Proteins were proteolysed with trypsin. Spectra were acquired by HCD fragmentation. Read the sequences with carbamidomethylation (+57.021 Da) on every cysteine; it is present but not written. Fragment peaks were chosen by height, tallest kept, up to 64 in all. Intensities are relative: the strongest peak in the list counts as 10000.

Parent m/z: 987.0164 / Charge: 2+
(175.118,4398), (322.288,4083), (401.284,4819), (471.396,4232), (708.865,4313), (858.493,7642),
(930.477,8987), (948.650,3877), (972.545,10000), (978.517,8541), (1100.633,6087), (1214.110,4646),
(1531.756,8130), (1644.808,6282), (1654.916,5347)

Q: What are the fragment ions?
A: y8 (972.55), y16²⁺ (930.48), precursor-NH3²⁺ (978.52), y13 (1531.76), y7 (858.49), y9 (1100.63), y3 (401.28), y1 (175.12), y12²⁺ (708.87)

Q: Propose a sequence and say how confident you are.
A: ISQLDSDNKNLENTLIR
P(correct): 99%
Could also be: nothing close